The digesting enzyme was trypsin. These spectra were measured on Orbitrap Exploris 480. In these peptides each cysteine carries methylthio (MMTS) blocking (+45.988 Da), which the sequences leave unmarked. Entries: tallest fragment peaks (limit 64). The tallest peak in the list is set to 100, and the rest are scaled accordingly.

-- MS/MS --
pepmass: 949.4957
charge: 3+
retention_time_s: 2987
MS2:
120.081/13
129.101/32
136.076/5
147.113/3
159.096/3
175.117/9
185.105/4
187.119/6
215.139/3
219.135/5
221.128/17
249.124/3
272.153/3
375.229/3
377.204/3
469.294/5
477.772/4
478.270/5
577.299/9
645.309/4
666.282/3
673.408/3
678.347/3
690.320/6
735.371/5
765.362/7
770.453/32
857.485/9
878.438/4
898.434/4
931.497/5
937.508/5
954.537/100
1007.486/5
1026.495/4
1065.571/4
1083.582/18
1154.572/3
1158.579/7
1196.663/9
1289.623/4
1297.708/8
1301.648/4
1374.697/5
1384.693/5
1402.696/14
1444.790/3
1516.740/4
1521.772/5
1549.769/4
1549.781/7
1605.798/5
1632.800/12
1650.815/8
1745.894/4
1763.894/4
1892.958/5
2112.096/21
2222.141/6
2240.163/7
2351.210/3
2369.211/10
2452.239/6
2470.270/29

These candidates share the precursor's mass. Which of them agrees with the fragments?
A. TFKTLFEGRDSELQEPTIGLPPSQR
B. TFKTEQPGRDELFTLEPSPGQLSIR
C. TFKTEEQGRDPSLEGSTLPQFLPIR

B
The matched b and y ions number 5 for A, 25 for B and 8 for C.

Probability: 0.99
Ions assigned: 954.54 [y9]; 770.45 [y7]; 2470.27 [y22]; 2112.10 [y19]; 1083.58 [y10]; 221.13 [a2]; 1402.70 [b12]; 120.08 [imm. F]; 1632.80 [b14-H2O]; 2369.21 [y21]; 1196.66 [y11]; 175.12 [y1]; 857.49 [y8]; 1297.71 [y12]; 1650.82 [b14]; 2240.16 [y20]; 2222.14 [y20-H2O]; 2452.24 [y22-H2O]; 1374.70 [a12]; 937.51 [y9-NH3]; 1892.96 [b16]; 735.37 [b6]; 478.27 [b4]; 1521.77 [a13]; 1384.69 [b12-H2O]; 1763.89 [b15]; 1289.62 [b11]; 645.31 [b11(2+)]; 477.77 [y9(2+)]; 1065.57 [y10-H2O]; 1745.89 [b15-H2O]; 1549.77 [b13]; 2351.21 [y21-H2O]; 249.12 [b2]; 215.14 [int. TL]; 1444.79 [y13]; 673.41 [y6]; 375.23 [y3]